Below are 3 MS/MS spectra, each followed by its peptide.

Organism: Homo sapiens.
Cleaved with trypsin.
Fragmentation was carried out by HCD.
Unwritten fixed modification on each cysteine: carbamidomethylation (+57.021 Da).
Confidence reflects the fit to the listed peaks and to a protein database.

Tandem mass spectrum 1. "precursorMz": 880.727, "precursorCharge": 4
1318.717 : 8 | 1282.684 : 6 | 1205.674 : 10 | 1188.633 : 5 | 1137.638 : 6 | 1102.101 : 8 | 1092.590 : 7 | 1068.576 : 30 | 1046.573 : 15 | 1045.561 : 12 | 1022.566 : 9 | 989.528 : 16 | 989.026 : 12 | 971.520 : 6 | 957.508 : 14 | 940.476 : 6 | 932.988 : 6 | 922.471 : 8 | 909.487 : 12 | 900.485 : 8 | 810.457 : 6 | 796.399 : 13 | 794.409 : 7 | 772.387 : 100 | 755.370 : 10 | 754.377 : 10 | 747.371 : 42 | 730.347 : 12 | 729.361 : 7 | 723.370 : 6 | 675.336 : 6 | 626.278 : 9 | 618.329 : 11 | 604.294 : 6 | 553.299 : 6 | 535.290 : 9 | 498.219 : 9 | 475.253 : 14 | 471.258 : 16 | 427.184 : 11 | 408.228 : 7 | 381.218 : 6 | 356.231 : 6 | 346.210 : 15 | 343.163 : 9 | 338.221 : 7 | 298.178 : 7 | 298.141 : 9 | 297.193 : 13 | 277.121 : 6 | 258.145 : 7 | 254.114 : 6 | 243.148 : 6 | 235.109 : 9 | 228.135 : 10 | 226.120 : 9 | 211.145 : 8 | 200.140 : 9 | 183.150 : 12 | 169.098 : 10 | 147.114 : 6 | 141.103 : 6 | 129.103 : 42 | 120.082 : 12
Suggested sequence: KNLDFEPLSTTALILEDRPANLPAKPAEEAQK (0.99)
Share of listed intensity explained: 79%
Organism: Homo sapiens
Order taken from the database: K1-N2, P7-L8, S9-T11, L15-D17, R18-L22, A30-Q31
Labelled peaks:
120.082  F immonium
129.103  y1-H2O
141.103  int PA-CO
147.114  y1
169.098  int PA
183.150  int PL-CO
200.140  int AK
211.145  int PL
226.120  b2-NH3
228.135  int NL
243.148  b2
258.145  y2-NH3
277.121  int FE
297.193  int PAK
298.141  int PAE
298.178  int PLS
338.221  b3-H2O
343.163  int NLD
346.210  y3
356.231  b3
427.184  int PAEE
471.258  b4
475.253  y4
498.219  int PAEEA
604.294  y5
618.329  b5
626.278  int PAEEAQ
675.336  y6
729.361  b6-H2O
730.347  b6-NH3
747.371  b6
754.377  y7-H2O
755.370  y7-NH3
772.387  y7
810.457  y15++
900.485  y8
940.476  b8-NH3
957.508  b8
971.520  y9
989.026  y18++
989.528  y18++ iso1
1045.561  y19++
1068.576  y10
1102.101  y20++
1137.638  y21++

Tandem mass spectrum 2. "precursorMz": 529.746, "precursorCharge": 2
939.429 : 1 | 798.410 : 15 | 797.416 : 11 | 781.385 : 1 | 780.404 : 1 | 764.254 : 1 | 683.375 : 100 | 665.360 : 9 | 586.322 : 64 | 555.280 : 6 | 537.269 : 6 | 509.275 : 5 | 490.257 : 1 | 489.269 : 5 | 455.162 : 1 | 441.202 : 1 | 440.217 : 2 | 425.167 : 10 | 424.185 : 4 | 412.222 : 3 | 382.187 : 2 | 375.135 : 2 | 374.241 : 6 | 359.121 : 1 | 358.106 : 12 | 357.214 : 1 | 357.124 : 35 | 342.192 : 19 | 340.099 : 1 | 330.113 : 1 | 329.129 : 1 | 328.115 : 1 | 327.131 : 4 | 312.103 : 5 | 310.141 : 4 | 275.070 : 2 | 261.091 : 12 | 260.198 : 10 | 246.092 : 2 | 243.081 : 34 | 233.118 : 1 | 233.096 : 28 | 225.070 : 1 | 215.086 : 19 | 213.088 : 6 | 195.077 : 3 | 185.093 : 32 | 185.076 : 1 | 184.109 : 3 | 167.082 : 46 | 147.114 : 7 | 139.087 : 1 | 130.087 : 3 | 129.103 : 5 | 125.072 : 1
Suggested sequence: EMN[Deamidated]PPDNIK (0.98)
Share of listed intensity explained: 71%
Organism: Homo sapiens
Order taken from the database: E1-M2
Labelled peaks:
129.103  y1-H2O
130.087  y1-NH3
147.114  y1
185.093  int N[Deamidated]P-CO
213.088  int N[Deamidated]P
233.096  a2
243.081  b2-H2O
260.198  y2
261.091  b2
310.141  int N[Deamidated]PP
327.131  int PDN
342.192  y6++
357.214  y3-NH3
358.106  b3-H2O
374.241  y3
424.185  int PPDN
425.167  int N[Deamidated]PPD
440.217  int PDNI
455.162  b4-H2O
489.269  y4
537.269  int PPDNI
586.322  y5
665.360  y6-H2O
683.375  y6
798.410  y7

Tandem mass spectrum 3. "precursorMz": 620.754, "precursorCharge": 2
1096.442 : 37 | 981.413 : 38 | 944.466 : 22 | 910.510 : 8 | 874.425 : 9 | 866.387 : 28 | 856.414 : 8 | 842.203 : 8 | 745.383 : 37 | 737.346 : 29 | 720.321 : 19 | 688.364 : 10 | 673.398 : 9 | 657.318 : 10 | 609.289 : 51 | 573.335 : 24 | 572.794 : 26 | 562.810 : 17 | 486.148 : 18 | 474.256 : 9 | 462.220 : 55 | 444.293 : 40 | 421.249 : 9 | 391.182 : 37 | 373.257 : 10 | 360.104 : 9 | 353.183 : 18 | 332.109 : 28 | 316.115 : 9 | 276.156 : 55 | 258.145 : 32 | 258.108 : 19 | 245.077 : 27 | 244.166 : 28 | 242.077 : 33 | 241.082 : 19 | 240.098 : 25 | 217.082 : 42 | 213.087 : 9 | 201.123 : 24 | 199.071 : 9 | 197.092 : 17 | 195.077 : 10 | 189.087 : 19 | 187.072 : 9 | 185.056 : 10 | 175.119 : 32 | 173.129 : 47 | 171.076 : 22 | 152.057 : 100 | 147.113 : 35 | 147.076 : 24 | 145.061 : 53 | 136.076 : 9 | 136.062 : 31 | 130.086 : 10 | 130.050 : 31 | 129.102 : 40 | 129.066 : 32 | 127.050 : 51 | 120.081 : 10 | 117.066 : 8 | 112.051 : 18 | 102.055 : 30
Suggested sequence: [Carbamyl]-TDDEQFADEK (0.99)
Share of listed intensity explained: 40%
Organism: Homo sapiens
Order taken from the database: none
Labelled peaks:
102.055  E immonium
117.066  a1
120.081  F immonium
129.102  y1-H2O
130.086  y1-NH3
145.061  b1
147.113  y1
242.077  b2-H2O
258.145  y2-H2O
276.156  y2
316.115  int ADE
360.104  int DDE
391.182  y3
462.220  y4
486.148  b4-H2O
609.289  y5
720.321  y6-NH3
737.346  y6
866.387  y7
981.413  y8
1096.442  y9